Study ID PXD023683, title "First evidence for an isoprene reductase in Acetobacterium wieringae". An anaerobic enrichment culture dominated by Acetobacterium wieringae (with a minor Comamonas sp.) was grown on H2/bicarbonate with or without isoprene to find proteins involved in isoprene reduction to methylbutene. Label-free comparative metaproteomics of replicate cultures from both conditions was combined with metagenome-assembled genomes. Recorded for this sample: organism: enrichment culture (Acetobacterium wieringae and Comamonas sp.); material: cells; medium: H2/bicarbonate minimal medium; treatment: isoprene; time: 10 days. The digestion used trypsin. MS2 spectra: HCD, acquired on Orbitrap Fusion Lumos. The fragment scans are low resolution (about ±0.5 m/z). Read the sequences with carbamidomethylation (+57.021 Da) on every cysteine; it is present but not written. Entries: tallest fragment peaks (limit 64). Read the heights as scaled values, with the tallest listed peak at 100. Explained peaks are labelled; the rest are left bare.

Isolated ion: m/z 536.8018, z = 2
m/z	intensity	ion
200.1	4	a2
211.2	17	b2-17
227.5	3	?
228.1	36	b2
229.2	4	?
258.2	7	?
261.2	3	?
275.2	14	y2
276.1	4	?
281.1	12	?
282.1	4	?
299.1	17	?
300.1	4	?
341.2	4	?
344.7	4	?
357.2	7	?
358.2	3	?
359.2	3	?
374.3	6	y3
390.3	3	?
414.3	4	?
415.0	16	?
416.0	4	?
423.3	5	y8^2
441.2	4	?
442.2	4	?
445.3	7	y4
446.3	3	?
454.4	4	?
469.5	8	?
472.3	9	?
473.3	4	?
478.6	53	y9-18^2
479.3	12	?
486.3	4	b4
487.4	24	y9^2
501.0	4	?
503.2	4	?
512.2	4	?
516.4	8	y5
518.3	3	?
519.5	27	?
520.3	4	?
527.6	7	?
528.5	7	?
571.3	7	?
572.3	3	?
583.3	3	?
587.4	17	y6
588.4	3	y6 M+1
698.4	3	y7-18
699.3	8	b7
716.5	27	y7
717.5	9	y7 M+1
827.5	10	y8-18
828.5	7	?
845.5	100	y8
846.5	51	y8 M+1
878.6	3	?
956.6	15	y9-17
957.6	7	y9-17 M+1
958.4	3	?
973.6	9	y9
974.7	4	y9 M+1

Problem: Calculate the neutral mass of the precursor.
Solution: Neutral mass = 2 × (m/z − 1.00728) = 1071.589 Da.

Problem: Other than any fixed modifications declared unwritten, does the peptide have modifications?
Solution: No.

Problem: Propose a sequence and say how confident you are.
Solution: VQEEAAAVKK
Probability: 0.99

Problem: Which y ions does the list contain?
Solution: y2, y3, y4, y5, y6, y7, y8 and y9.

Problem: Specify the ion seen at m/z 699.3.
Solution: Identity of m/z 699.3: b7 - the first 7 residues (VQEEAAA), charge 1+.

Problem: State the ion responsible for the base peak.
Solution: The peak at m/z 845.5 is y8: the last 8 residues (EEAAAVKK), charge 1+.